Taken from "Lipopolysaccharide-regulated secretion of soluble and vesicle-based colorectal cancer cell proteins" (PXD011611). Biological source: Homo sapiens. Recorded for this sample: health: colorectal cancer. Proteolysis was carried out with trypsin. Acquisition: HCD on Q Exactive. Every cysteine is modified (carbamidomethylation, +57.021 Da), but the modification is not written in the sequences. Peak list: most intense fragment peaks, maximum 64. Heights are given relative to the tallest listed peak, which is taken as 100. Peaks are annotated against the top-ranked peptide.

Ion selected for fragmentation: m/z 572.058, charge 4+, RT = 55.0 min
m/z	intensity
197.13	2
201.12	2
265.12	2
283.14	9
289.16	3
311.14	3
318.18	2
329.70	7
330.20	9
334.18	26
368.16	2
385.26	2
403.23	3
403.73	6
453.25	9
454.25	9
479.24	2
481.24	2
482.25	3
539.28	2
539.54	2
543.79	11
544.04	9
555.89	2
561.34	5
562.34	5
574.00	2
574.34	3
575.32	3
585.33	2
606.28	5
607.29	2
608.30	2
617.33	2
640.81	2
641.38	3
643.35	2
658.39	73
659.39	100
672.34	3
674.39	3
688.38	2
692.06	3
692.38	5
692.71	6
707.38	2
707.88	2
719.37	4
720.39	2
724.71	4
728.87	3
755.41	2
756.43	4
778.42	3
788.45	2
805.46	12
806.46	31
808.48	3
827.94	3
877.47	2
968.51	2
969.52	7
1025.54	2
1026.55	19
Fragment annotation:
606.28  y5
719.37  y6
479.24  y8²⁺
672.34  y11²⁺
728.87  y12²⁺
778.42  y13²⁺
827.94  y14²⁺
877.47  y15²⁺
585.33  y15³⁺
724.71  y19³⁺
543.79  y19⁴⁺
544.04  y19⁴⁺+i
First choice: LPGTYVVVLKEETHLSQSER
Estimated confidence: 0.90
Mods: none; Theoretical neutral mass: 2284.2063 Da; Intensity explained: 11%; Backbone bonds with an ion: 9 of 19; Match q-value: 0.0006; Protein: Proprotein convertase subtilisin/kexin type 9 (PCSK9, Q8NBP7); Location: 74-93; Taxon: Homo sapiens; Stretches of unproven order: P2-Y5, K10-E12, T13-H14, S16-R20